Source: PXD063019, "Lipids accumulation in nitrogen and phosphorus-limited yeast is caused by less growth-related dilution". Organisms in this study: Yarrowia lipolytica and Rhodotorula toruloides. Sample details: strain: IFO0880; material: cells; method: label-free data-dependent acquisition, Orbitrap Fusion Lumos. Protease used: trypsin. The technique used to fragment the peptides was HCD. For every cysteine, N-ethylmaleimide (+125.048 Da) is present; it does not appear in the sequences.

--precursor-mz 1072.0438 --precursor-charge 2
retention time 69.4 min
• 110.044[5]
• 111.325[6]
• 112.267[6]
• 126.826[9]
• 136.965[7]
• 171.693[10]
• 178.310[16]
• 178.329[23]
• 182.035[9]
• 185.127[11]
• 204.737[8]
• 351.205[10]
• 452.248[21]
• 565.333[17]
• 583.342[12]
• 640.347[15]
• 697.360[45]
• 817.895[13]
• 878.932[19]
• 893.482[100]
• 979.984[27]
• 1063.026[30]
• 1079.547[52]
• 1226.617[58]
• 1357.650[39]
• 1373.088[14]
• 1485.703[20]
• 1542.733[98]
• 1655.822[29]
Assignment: LATTTLGQMFGEPVGHGDLAK
Probability correct: 99%
Molecular formula: C94H151N25O30S
Calculated monoisotopic mass: 2142.0779 Da
Mass error: -2.3 ppm
Cleavages seen: 11 of 20
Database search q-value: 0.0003
Stretches of unproven order: L1-A2, G11-E12, P13-V14, H16-K21
Matched peaks: {"185.13": "b2", "583.34": "b6-18", "640.35": "y6", "697.36": "y7", "878.93": "y17^2", "893.48": "y9", "979.98": "y19^2", "1063.03": "p-18^2", "1079.55": "y11", "1226.62": "y12", "1357.65": "y13", "1485.70": "y14", "1542.73": "y15", "1655.82": "y16"}